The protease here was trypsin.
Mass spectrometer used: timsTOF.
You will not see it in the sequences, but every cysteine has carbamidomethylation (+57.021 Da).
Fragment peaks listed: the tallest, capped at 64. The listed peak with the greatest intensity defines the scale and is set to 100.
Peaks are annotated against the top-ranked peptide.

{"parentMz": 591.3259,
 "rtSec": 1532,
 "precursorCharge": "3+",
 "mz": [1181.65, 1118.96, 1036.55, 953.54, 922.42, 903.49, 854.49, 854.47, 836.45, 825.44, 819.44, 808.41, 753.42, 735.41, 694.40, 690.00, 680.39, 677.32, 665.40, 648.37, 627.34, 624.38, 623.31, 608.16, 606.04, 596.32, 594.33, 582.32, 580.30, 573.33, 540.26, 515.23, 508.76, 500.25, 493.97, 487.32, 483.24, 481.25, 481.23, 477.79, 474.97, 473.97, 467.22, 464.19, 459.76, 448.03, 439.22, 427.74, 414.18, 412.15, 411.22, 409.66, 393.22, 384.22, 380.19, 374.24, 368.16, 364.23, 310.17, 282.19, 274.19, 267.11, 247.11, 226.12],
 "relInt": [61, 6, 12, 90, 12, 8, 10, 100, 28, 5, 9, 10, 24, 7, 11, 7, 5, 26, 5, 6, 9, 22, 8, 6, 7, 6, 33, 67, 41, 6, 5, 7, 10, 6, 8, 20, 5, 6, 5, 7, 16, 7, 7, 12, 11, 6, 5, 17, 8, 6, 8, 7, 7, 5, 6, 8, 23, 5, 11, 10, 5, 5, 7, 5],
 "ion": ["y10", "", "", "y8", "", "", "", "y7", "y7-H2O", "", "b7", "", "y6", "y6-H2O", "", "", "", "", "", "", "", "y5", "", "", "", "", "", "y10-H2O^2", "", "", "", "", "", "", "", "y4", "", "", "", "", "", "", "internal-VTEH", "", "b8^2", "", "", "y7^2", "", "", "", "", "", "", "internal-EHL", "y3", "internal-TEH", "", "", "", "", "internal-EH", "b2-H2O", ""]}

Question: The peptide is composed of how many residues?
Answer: Number of residues: 15.

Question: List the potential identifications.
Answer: YTGLREVVTEHLINK
Confidence in the match: firm
Other contenders: n/a

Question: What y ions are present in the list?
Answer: y3, y4, y5, y6, y7, y8 and y10.